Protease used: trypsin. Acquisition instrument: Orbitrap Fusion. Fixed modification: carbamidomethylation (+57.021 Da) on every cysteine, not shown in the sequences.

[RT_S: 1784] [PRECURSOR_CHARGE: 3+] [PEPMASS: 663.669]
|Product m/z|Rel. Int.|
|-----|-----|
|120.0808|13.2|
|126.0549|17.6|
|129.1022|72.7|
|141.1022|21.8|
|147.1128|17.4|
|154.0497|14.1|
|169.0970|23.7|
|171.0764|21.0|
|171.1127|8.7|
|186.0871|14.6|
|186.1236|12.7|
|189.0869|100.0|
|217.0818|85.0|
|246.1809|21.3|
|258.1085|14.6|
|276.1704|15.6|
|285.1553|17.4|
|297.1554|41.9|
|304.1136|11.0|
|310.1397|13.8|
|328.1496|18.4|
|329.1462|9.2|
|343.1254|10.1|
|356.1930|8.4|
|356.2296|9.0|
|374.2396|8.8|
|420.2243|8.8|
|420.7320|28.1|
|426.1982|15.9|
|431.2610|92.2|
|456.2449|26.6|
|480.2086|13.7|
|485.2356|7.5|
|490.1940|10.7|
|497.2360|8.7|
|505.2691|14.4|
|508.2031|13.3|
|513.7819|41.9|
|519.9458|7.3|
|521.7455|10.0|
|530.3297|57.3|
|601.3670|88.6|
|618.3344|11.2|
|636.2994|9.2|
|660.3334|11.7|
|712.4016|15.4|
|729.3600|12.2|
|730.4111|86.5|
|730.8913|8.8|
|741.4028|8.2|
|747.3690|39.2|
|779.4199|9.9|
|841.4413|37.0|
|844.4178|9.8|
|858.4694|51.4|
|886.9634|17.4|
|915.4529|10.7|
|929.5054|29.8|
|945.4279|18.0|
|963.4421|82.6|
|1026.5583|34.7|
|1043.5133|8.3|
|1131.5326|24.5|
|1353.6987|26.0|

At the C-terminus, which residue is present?
K, that is, lysine.

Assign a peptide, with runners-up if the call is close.
1. SESGFKPTEPAQEAVGQVK (0.99)

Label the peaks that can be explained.
F immonium (120.0808) | y1-H2O (129.1022) | int PA-CO (141.1022) | y1 (147.1128) | int PA (169.0970) | int AV (171.1127) | int GQ (186.0871) | a2 (189.0869) | b2 (217.0818) | y2 (246.1809) | int QE (258.1085) | int FK (276.1704) | int VGQ (285.1553) | int PAQ (297.1554) | b3 (304.1136) | b6-NH3++ (310.1397) | int PTE (328.1496) | int AQE (329.1462) | b4-H2O (343.1254) | int AVGQ (356.1930) | y3-H2O (356.2296) | y3 (374.2396) | int SGFK (420.2243) | y8-H2O++ (420.7320) | int EPAQ (426.1982) | y4 (431.2610) | int KPTE (456.2449) | a5 (480.2086) | b5-H2O (490.1940) | int PAQEA (497.2360) | y10-NH3++ (505.2691) | b5 (508.2031) | y10++ (513.7819) | b10-H2O++ (521.7455) | y5 (530.3297) | y6 (601.3670) | b6 (636.2994) | y7-H2O (712.4016) | y7 (730.4111) | y14++ (741.4028) | y8-NH3 (841.4413) | y8 (858.4694) | y17++ (886.9634) | y9 (929.5054) | b9-H2O (945.4279) | b9 (963.4421) | y10 (1026.5583) | b11 (1131.5326) | y13 (1353.6987)

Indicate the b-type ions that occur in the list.
b2, b3, b5, b6, b9 and b11.

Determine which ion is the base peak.
m/z 189.0869 is a2: the first 2 residues (SE), charge 1+, minus CO.

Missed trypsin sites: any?
No missed sites.